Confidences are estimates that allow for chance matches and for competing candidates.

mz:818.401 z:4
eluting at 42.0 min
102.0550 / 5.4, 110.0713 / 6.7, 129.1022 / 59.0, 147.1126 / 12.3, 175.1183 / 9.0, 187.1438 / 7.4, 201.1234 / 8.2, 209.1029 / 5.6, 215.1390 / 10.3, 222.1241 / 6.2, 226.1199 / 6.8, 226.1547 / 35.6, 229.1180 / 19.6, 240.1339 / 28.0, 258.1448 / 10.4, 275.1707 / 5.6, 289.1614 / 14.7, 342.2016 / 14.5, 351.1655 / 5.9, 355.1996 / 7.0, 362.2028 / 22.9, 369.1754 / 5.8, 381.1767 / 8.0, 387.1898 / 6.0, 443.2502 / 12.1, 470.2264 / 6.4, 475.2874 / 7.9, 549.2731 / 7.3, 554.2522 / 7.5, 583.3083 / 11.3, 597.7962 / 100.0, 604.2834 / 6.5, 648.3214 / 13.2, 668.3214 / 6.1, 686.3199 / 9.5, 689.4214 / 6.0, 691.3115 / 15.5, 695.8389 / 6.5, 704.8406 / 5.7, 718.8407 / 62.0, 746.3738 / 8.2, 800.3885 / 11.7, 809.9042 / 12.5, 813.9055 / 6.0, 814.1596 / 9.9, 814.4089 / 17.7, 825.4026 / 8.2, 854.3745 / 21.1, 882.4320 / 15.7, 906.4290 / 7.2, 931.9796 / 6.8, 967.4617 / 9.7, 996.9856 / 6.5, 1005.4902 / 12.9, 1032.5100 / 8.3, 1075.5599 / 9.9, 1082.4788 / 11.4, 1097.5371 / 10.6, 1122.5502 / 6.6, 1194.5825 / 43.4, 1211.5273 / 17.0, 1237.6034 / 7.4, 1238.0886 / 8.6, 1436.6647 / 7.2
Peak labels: y1 at 147.11, y2 at 275.17, y3 at 362.20, y4 at 475.29, y6 at 689.42, y9 at 1075.56, y15++ at 882.43, y16++ at 931.98, y22++ at 1237.60, y22+++ at 825.40, b2 at 258.14, b3 at 387.19, b13++ at 704.84, b13+++ at 470.23, b17+++ at 604.28, y1-H2O at 129.10, b2-H2O at 240.13, b3-H2O at 369.18, b5-H2O at 554.25, b9-NH3 at 1005.49, b13-H2O++ at 695.84, a1 at 102.06, precursor-H2O++++ at 813.91, precursor-NH3++++ at 814.16, precursor-NH3++++ iso1 at 814.41
Sequence: EKENAPKPQDAAEVSSEQEKEQETLISQK, 90%
Mods: none
Share of listed intensity explained: 33%
Backbone bonds with an ion: 12 of 28
From protein: AT-rich interactive domain-containing protein 5B (ARID5B, Q14865)
Organism: Homo sapiens
Precursor neutral mass: 3269.575 Da

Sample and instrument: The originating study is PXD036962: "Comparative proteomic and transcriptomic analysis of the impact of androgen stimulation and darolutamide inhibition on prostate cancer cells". The sample was obtained from Homo sapiens. Sample details: strain: VCaP; material: prostate cancer cell line. The proteins were cleaved with trypsin. Data were collected with HCD fragmentation on Q Exactive Plus.